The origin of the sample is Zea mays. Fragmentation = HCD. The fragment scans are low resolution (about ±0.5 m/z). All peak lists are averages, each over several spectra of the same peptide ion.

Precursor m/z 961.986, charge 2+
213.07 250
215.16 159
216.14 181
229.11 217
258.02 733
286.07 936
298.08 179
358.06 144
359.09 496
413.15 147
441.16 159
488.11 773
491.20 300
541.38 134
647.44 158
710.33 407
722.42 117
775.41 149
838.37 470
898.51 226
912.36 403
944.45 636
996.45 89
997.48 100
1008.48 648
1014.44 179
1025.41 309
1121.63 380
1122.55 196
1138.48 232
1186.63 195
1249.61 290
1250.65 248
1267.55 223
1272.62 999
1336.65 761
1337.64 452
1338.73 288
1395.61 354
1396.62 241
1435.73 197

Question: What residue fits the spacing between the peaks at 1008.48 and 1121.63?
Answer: Between the peaks lies a gap of 113.15, matching leucine or isoleucine (L/I), for which the residue mass is 113.08.

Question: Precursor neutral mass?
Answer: 1921.957 Da, obtained as 2 × (m/z − 1.00728).

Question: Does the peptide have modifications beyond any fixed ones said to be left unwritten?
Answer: Yes - oxidation on M15.

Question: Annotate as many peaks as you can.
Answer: 710.33 y5; 838.37 y6 +Q; 1008.48 y8 +VA; 1121.63 y9 +L; 1249.61 y10 +Q; 1336.65 y11 +S; 1435.73 y12 +V; 359.09 b3 +TEQ; 488.11 b4 +E; 1014.44 b9; 213.07 b2-H2O; 996.45 b9-H2O; 997.48 b9-NH3; 1122.55 y9 isotope; 1250.65 y10 isotope; 1337.64 y11 isotope

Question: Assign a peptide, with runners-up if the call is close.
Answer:
- TEQEVSQLVAQLFQM(+15.99)R (confidence 99%)

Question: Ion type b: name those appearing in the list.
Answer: b3, b4 and b9.

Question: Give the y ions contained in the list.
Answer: y5, y6, y8, y9, y10, y11 and y12.

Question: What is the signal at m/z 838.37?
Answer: For m/z 838.37, the assignment is y6: the last 6 residues (QLFQMR), charge 1+.